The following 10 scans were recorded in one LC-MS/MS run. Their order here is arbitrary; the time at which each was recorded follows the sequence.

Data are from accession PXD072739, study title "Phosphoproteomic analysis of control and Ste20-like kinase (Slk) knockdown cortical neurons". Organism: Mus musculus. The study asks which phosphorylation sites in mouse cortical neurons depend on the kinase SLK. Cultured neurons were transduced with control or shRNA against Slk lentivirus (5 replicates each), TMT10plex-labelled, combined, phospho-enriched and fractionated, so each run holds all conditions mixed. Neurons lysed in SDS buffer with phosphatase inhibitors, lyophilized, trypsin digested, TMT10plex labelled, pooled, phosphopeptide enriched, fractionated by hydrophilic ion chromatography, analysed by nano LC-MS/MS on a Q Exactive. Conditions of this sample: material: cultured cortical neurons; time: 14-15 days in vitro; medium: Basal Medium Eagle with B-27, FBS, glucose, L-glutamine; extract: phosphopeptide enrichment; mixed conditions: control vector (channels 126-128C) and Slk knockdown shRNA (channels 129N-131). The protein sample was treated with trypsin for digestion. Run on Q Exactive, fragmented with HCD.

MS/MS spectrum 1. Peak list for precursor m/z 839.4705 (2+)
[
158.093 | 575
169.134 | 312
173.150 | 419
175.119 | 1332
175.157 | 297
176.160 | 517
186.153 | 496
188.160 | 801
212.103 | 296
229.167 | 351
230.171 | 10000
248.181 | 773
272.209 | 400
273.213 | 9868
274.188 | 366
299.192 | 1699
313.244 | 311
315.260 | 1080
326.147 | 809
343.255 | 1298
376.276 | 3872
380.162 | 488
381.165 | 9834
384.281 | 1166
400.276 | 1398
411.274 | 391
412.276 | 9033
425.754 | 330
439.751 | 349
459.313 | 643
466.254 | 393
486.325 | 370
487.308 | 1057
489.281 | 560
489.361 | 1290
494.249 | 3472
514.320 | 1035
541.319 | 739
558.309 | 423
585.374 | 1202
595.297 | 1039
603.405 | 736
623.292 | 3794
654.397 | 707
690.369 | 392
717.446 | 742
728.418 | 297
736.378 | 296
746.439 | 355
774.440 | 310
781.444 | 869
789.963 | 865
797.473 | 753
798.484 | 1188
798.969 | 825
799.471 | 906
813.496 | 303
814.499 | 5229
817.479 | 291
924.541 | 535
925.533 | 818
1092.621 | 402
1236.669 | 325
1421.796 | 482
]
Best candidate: [+229.1629]-C[+47.9847]LELQPNNLK[+229.1629]
Confidence: 0.90
Runners-up: none in contention
Marked peaks: 230.171 is whole tag, 326.147 is int(PNN), 376.276 is y1+, 381.165 is b1+, 466.254 is a2+, 489.361 is y2+, 494.249 is b2+, 595.297 is a3+, 603.405 is y3+, 623.292 is b3+, 717.446 is y4+, 736.378 is b4+, 797.473 is y5-NH3+, 814.499 is y5+, 925.533 is y6-NH3+
Elution time: 104.0 minutes

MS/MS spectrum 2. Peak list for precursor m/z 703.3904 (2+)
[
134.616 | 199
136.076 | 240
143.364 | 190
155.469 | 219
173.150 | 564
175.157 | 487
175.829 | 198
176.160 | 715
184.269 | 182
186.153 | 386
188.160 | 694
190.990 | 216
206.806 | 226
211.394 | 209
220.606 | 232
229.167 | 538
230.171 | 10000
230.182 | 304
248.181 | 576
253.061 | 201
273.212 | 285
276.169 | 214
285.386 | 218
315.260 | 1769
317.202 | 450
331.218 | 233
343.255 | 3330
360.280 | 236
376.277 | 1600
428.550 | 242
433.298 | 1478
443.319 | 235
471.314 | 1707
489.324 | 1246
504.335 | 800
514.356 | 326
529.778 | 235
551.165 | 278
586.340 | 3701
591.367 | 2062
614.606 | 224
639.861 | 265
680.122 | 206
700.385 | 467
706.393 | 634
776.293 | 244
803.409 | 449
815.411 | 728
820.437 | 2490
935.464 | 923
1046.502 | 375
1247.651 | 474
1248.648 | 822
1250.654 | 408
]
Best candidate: [+229.1629]-LQN[+0.9840]NDSAGK[+229.1629]
Confidence: 0.99
Runners-up: none in contention
Marked peaks: 230.171 is whole tag, 315.260 is a1+, 343.255 is b1+, 376.277 is y1+, 433.298 is y2+, 443.319 is a2+, 471.314 is b2+, 504.335 is y3+, 586.340 is b3+, 591.367 is y4+, 700.385 is b4+, 706.393 is y5+, 803.409 is y6-NH3+, 815.411 is b5+, 820.437 is y6+, 935.464 is y7+, 1046.502 is y8-NH3+
Elution time: 66.8 minutes

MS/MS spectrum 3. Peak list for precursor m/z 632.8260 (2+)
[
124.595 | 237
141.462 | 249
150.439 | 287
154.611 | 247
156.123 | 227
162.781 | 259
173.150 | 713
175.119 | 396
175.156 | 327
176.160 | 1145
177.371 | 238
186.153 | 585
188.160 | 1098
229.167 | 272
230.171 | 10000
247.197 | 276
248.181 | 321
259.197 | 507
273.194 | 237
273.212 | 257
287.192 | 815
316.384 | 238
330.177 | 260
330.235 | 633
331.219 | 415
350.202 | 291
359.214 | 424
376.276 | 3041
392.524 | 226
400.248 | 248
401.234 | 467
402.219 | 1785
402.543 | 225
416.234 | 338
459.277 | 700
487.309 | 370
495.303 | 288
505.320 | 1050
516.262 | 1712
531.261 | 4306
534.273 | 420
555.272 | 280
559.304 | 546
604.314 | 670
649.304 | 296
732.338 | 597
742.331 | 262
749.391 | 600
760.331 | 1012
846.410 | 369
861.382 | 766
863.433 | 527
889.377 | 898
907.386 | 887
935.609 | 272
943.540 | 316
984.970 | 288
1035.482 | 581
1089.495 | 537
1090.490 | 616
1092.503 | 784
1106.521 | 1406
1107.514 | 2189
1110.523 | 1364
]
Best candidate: [+229.1629]-GN[+0.9840]NDEEK[+229.1629]
Confidence: 0.95
Runners-up: none in contention
Marked peaks: 230.171 is whole tag, 259.197 is a1+, 287.192 is b1+, 376.276 is y1+, 402.219 is b2+, 487.309 is y2-H2O+, 505.320 is y2+, 516.262 is b3+, 732.338 is a5+, 749.391 is y4+, 760.331 is b5+, 846.410 is y5-NH3+, 861.382 is a6+, 863.433 is y5+, 889.377 is b6+
Elution time: 50.7 minutes

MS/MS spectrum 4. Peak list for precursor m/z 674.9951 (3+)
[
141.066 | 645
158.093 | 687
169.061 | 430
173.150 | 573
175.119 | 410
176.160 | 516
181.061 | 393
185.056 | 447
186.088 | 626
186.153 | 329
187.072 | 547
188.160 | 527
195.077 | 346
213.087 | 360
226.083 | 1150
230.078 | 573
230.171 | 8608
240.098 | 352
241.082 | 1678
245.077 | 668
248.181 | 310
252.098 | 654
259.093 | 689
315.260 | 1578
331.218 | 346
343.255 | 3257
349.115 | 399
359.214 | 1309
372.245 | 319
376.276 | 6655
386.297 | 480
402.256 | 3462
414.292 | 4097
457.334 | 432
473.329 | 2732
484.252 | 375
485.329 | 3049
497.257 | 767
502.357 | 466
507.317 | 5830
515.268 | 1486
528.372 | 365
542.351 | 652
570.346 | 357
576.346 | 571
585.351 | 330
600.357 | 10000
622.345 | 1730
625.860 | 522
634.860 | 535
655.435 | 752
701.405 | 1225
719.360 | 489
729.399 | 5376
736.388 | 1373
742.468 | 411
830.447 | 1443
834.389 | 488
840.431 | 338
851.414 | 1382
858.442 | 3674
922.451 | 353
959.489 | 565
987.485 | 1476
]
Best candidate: [+229.1629]-LAADEEENADNN[+0.9840]MK[+229.1629]
Confidence: 0.99
Runners-up: none in contention
Marked peaks: 158.093 is int(NA-CO), 186.088 is int(NA), 187.072 is int(AD), 230.078 is int(DN), 230.171 is whole tag, 241.082 is int(EE-H2O), 245.077 is int(DE), 259.093 is int(EE), 315.260 is a1+, 343.255 is b1+, 376.276 is y1+, 386.297 is a2+, 414.292 is b2+, 457.334 is a3+, 485.329 is b3+, 507.317 is y2+, 600.357 is b4+, 622.345 is y3+, 701.405 is a5+, 719.360 is y4-NH3+, 729.399 is b5+, 736.388 is y4+, 830.447 is a6+, 834.389 is y5-NH3+, 840.431 is b6-H2O+, 851.414 is y5+, 858.442 is b6+, 922.451 is y6+, 959.489 is a7+, 987.485 is b7+
Elution time: 81.1 minutes

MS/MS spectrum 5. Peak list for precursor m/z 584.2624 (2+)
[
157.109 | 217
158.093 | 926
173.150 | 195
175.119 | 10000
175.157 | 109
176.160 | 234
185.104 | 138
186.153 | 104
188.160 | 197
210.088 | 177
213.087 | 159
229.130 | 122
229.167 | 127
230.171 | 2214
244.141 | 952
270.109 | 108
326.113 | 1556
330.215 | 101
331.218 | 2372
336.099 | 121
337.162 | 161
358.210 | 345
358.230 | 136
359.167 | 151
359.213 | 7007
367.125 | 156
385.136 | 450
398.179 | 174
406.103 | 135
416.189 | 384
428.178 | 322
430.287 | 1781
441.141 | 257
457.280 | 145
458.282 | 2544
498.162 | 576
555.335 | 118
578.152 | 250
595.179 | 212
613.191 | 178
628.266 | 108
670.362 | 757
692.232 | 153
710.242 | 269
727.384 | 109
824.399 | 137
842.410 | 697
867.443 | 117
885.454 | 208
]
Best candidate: [+229.1629]-EVPDGDC[+47.9847]R
Confidence: 0.90
Runners-up: none in contention
Marked peaks: 157.109 is y1-H2O+, 158.093 is y1-NH3+, 175.119 is y1+, 213.087 is int(PD), 230.171 is whole tag, 270.109 is int(PDG), 326.113 is y2+, 331.218 is a1+, 359.213 is b1+, 385.136 is int(PDGD), 430.287 is a2+, 441.141 is y3+, 458.282 is b2+, 498.162 is y4+, 555.335 is b3+, 595.179 is y5-H2O+, 613.191 is y5+, 670.362 is b4+, 692.232 is y6-H2O+, 710.242 is y6+, 727.384 is b5+, 824.399 is b6-H2O+, 842.410 is b6+
Elution time: 59.7 minutes

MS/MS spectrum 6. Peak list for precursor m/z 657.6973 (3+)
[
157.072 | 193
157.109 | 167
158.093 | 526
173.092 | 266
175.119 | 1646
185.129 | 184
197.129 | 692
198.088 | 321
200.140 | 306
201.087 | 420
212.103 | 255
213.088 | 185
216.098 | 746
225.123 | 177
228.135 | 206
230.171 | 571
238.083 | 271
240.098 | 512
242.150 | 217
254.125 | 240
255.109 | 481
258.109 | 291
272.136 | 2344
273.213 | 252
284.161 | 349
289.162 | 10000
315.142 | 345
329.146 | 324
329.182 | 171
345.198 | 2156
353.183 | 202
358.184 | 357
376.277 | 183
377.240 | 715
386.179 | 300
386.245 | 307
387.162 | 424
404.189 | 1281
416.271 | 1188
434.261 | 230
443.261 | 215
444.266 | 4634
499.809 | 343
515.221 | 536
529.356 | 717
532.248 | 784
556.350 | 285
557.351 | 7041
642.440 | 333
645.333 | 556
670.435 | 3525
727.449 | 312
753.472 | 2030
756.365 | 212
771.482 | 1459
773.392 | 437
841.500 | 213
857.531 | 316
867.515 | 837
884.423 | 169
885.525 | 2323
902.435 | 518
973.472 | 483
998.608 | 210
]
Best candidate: [+229.1629]-DVILTNLAEQLQN[+0.9840]NR
Confidence: 0.98
Runners-up: none in contention
Marked peaks: 157.109 is y1-H2O+, 158.093 is y1-NH3+, 173.092 is int(AE-CO), 175.119 is y1+, 185.129 is int(LA), 198.088 is int(TN-H2O), 200.140 is int(NL-CO), 201.087 is int(AE), 216.098 is int(TN), 228.135 is int(NL), 230.171 is whole tag, 240.098 is int(EQ-H2O), 242.150 is int(QL), 258.109 is int(EQ), 272.136 is y2-NH3+, 289.162 is y2+, 329.146 is int(AEQ), 329.182 is int(LTN), 345.198 is b1+, 386.179 is y3-H2O+, 387.162 is y3-NH3+, 404.189 is y3+, 416.271 is a2+, 444.266 is b2+, 515.221 is y4-NH3+, 529.356 is a3+, 532.248 is y4+, 557.351 is b3+, 642.440 is a4+, 645.333 is y5+, 670.435 is b4+, 753.472 is b5-H2O+, 756.365 is y6-NH3+, 771.482 is b5+, 773.392 is y6+, 857.531 is a6+, 867.515 is b6-H2O+, 884.423 is y7-H2O+, 885.525 is b6+, 902.435 is y7+, 973.472 is y8+, 998.608 is b7+
Elution time: 110.6 minutes

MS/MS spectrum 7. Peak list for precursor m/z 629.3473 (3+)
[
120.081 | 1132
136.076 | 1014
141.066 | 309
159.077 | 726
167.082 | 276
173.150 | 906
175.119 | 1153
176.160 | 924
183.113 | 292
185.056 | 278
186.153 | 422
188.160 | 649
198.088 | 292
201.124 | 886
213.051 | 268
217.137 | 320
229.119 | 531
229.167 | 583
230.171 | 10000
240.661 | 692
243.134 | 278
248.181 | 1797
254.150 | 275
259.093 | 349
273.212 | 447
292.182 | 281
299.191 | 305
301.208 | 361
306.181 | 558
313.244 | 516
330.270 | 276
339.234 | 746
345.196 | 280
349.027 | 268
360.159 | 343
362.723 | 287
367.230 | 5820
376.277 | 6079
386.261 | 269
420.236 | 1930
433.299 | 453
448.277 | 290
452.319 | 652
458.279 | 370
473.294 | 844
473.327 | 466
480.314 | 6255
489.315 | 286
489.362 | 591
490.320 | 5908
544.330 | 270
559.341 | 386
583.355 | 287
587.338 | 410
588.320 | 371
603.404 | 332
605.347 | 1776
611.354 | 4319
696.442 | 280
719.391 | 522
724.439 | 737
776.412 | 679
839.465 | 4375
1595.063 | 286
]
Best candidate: [+229.1629]-HIMIDLGTGNN[+0.9840]NK[+229.1629]
Confidence: 0.99
Runners-up: none in contention
Marked peaks: 141.066 is int(GT-H2O), 159.077 is int(GT), 201.124 is int(ID-CO), 229.119 is int(ID), 230.171 is whole tag, 240.661 is b2++, 306.181 is b3++, 339.234 is a1+, 360.159 is int(MID), 362.723 is b4++, 367.230 is b1+, 376.277 is y1+, 420.236 is b5++, 452.319 is a2+, 473.294 is y2-NH3+, 480.314 is b2+, 490.320 is y2+, 583.355 is a3+, 587.338 is y3-H2O+, 588.320 is y3-NH3+, 605.347 is y3+, 611.354 is b3+, 696.442 is a4+, 719.391 is y4+, 724.439 is b4+, 776.412 is y5+, 839.465 is b5+
Elution time: 95.7 minutes

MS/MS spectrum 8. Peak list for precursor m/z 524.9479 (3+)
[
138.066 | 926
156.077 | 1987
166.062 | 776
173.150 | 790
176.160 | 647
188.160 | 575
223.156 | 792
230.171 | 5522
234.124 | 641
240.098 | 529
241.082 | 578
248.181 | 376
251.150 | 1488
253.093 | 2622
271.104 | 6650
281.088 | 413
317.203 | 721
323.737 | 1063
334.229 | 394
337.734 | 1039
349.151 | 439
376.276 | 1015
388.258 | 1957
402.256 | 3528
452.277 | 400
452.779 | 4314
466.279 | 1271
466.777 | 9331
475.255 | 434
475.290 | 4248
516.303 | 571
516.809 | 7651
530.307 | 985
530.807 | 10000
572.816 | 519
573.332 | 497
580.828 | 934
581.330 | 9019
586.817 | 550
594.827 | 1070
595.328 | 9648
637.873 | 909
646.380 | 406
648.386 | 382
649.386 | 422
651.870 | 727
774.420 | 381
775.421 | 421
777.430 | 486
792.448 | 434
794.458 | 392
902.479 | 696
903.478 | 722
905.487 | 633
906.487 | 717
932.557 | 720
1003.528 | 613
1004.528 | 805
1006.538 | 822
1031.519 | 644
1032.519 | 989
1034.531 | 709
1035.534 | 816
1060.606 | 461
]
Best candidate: [+229.1629]-SK[+229.1629]EEQELHD
Confidence: 0.99
Runners-up: none in contention
Marked peaks: 223.156 is int(LH-CO), 230.171 is whole tag, 251.150 is int(LH), 253.093 is y2-H2O+, 271.104 is y2+, 317.203 is b1+, 337.734 is b2++, 402.256 is b3++, 466.777 is b4++, 530.807 is b5++, 586.817 is b6-NH3++, 595.328 is b6++, 651.870 is b7++, 1060.606 is b5+
Elution time: 59.4 minutes

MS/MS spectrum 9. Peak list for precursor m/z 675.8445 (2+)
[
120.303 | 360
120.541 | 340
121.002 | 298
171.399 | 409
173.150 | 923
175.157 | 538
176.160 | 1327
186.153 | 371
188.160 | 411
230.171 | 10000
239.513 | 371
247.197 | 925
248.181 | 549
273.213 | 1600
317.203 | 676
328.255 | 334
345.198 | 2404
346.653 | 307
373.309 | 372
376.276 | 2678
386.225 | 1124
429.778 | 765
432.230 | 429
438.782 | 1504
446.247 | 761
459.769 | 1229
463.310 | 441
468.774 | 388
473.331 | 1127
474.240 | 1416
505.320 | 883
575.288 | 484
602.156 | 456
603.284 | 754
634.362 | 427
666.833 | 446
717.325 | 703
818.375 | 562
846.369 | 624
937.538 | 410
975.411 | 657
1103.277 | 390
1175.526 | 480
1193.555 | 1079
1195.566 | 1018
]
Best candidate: [+229.1629]-DEQ[+0.9840]NEEK[+229.1629]
Confidence: 0.95
Runners-up: none in contention
Marked peaks: 230.171 is whole tag, 317.203 is a1+, 345.198 is b1+, 376.276 is y1+, 446.247 is a2+, 474.240 is b2+, 505.320 is y2+, 575.288 is a3+, 603.284 is b3+, 634.362 is y3+, 666.833 is prec-H2O++, 717.325 is b4+, 818.375 is a5+, 846.369 is b5+, 975.411 is b6+
Elution time: 53.0 minutes

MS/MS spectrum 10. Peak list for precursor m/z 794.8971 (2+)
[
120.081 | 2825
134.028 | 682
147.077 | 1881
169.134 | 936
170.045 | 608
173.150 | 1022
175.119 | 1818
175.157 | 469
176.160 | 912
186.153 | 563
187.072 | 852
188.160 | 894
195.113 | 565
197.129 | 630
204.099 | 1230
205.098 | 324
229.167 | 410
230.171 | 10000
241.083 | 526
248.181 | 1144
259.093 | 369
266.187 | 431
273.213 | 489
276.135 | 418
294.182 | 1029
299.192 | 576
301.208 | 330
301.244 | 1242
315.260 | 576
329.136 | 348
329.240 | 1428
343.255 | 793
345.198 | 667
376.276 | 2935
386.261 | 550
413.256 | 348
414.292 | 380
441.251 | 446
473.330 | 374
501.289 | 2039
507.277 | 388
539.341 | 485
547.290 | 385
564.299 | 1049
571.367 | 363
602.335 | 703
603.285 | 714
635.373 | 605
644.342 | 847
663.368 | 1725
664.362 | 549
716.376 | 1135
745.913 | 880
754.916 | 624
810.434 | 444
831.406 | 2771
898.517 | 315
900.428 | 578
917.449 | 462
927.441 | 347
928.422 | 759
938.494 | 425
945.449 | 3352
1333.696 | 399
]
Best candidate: [+229.1629]-VGDTNDNPPVFGQ
Confidence: 0.99
Runners-up: none in contention
Marked peaks: 120.081 is imm F, 147.077 is y1+, 187.072 is y2-NH3+, 204.099 is y2+, 230.171 is whole tag, 294.182 is int(PPV), 301.244 is a1+, 329.240 is b1+, 386.261 is b2+, 441.251 is int(PPVF), 501.289 is b3+, 547.290 is y5+, 602.335 is b4+, 644.342 is y6+, 716.376 is b5+, 831.406 is b6+, 917.449 is a7+, 927.441 is b7-H2O+, 928.422 is b7-NH3+, 945.449 is b7+
Elution time: 94.2 minutes